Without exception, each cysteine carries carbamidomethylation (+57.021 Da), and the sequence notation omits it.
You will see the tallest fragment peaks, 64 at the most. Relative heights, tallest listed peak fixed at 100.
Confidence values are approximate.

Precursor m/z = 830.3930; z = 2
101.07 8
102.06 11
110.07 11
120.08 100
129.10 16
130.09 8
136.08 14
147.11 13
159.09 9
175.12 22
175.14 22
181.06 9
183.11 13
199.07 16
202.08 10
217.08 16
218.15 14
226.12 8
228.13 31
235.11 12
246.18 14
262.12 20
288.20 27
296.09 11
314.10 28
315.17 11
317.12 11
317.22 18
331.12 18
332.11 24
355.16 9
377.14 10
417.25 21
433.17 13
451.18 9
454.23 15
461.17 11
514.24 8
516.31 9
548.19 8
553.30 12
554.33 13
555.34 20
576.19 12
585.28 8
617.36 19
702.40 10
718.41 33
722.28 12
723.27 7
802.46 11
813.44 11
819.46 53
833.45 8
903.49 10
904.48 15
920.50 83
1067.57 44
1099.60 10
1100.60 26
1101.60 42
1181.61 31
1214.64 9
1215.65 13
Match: ESDFNFTTTTVELR - high, 99%
Chemical formula: C72H110N18O27; Error: -4.4 ppm; Bonds covered: 12 of 13; Observed mass: 1658.771 Da; Stretches of unproven order: E1-S2
Assignments:
101.07 8 ?
102.06 11 a1
110.07 11 ?
120.08 100 Imm-F
129.10 16 ?
130.09 8 ?
136.08 14 ?
147.11 13 ?
159.09 9 ?
175.12 22 y1
175.14 22 ?
181.06 9 ?
183.11 13 ?
199.07 16 b2-H2O
202.08 10 ?
217.08 16 b2
218.15 14 ?
226.12 8 ?
228.13 31 ?
235.11 12 ?
246.18 14 ?
262.12 20 FN internal
288.20 27 y2
296.09 11 ?
314.10 28 b3-H2O
315.17 11 ?
317.12 11 ?
317.22 18 ?
331.12 18 ?
332.11 24 b3
355.16 9 ?
377.14 10 DFN internal
417.25 21 y3
433.17 13 ?
451.18 9 ?
454.23 15 ?
461.17 11 b4-H2O
514.24 8 ?
516.31 9 y4
548.19 8 ?
553.30 12 ?
554.33 13 ?
555.34 20 ?
576.19 12 b5-NH3
585.28 8 ?
617.36 19 y5
702.40 10 ?
718.41 33 y6
722.28 12 b6-H2O
723.27 7 b6-NH3
802.46 11 ?
813.44 11 ?
819.46 53 y7
833.45 8 ?
903.49 10 y8-NH3
904.48 15 ?
920.50 83 y8
1067.57 44 y9
1099.60 10 ?
1100.60 26 ?
1101.60 42 ?
1181.61 31 y10
1214.64 9 ?
1215.65 13 ?

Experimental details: The sample originates from Arabidopsis thaliana. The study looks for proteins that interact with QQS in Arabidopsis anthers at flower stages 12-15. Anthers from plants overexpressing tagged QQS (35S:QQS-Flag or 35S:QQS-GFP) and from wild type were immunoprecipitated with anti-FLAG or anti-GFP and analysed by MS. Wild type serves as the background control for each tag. Sample conditions: material: anthers; time: flower stage 12-15; genotype: QQS overexpression (35S:QQS-Flag); extract: anti-FLAG immunoprecipitation. Protein cleavage by trypsin. Spectra were acquired by HCD fragmentation; the instrument was LTQ.